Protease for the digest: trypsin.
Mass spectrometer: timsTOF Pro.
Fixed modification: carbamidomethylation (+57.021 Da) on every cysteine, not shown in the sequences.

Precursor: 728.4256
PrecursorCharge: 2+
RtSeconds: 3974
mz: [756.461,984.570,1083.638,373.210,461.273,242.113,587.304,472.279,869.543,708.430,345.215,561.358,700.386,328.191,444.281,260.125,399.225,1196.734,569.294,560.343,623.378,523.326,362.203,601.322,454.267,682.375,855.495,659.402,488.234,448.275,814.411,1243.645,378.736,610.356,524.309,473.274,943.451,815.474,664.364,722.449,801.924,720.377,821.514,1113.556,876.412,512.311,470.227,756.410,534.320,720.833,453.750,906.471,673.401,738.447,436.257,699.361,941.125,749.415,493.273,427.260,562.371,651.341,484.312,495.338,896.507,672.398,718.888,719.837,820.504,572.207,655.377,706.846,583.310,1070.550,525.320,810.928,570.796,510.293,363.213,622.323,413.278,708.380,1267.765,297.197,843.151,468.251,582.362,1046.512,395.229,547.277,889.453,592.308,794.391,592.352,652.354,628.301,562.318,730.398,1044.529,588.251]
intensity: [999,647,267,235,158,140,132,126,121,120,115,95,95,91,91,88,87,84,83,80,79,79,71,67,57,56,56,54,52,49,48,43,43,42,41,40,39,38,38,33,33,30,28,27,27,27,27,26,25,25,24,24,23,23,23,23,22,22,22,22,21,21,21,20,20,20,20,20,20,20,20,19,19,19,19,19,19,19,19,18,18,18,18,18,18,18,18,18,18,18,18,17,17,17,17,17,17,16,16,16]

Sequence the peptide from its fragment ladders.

Neutral mass 1454.837 Da (precursor m/z 728.4256, 2+).

Start at 19.018 (water plus a proton) and follow the y series from the C-terminus:
y ion 362.203: +343.185 = an unassigned stretch
y ion 461.273: +99.070 = V
y ion 560.343: +99.070 = V
y ion 659.402: +99.059 = V
y ion 756.461: +97.059 = P
y ion 869.543: +113.082 = L/I
y ion 984.570: +115.027 = D
y ion 1083.638: +99.068 = V
y ion 1196.734: +113.096 = L/I
y ion 1267.765: +71.031 = A
Step from the final y ion to the whole peptide (MH+): 188.08 = possibly G + M, or S + T

b ladder from the N-terminus, baseline proton = 1.007:
b ion 260.125: +259.118 = possibly C(+57.02) + V, or K + M, or M + Q
b ion 373.210: +113.085 = L/I
b ion 472.279: +99.069 = V
b ion 587.304: +115.025 = D
b ion 700.386: +113.082 = L/I
b ion 896.507: +196.121 = possibly P + V

Partial sequence: (188.08 Da)ALVDLPVVV(343.185 Da). Read L as L or I.

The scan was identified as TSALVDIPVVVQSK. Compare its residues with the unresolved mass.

Gap 188.08 -> TS (188.080)
Gap 343.185 -> QSK (343.186)
Calculated mass 1454.834 Da; observed 1454.837 Da.

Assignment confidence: firm
Fragment annotation: b3-H2O 242.113, b3 260.125, a4 345.215, y3 362.203, b4 373.210, y7(2+) 378.736, int(ALVD) 399.225, a5 444.281, b5-H2O 454.267, y4 461.273, b5 472.279, int(PVVVQ) 523.326, y5 560.343, b6-H2O 569.294, b6 587.304, int(PVVVQS) 610.356, y6 659.402, a7 672.398, b7-H2O 682.375, b7 700.386, y7-H2O 738.447, y7 756.461, y8 869.543, b9 896.507, y9 984.570, y10 1083.638, y11 1196.734, y12 1267.765